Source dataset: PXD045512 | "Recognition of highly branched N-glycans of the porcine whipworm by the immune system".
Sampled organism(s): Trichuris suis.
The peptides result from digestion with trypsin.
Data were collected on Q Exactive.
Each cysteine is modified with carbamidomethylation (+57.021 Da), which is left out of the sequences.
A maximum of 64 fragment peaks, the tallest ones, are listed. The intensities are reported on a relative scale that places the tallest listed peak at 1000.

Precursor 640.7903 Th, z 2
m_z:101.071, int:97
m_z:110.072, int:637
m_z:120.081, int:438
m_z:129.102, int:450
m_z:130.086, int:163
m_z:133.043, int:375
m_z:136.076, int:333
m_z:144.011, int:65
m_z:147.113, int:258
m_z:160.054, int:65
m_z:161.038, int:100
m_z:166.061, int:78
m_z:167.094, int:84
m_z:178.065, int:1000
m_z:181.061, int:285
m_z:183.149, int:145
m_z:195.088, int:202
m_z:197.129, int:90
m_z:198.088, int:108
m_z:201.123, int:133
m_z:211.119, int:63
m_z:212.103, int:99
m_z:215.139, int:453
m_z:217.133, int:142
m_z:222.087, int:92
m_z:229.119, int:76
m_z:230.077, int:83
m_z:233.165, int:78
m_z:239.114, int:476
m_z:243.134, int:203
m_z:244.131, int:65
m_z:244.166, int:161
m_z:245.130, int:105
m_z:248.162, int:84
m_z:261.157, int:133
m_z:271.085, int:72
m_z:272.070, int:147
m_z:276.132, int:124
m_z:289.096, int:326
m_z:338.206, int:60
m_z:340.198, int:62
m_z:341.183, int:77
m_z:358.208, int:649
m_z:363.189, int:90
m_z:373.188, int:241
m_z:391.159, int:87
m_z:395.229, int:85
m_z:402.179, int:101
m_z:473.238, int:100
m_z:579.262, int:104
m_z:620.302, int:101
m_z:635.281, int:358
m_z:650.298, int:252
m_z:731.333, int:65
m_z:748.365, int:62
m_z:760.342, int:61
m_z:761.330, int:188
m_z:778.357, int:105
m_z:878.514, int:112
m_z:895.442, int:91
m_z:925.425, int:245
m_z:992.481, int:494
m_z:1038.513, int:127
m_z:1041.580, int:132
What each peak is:
- 147.113: y(1)+ +K
- 261.157: y(2)+ +N
- 358.208: y(3)+ +P
- 473.238: y(4)+ +D
- 620.302: y(5)+ +F
- 748.365: y(6)+ +Q
- 895.442: y(7)+ +F
- 992.481: y(8)+ +P
- 289.096: b(2)+ +CQ
- 129.102: y(1)-H2O+
- 130.086: y(1)-NH3+
- 244.131: y(2)-NH3+
- 340.198: y(3)-H2O+
- 341.183: y(3)-NH3+
- 731.333: y(6)-NH3+
- 271.085: b(2)-H2O+
- 272.070: b(2)-NH3+
- 133.043: a(1)+
- 373.188: int(QPF)
- 391.159: int(QFD)
- 635.281: int(PFQFD)
- 101.071: Q immonium
- 120.081: F immonium
Match: CQPFQFDPNK (0.99)
Chemical formula: C57H81N15O17S; Mass error: +0.4 ppm; Protein: Major sperm protein (M513_10779, A0A085MYI8); Residues: 71-80; Observed mass: 1279.566 Da; Order not fixed by the main ion series: C1-Q2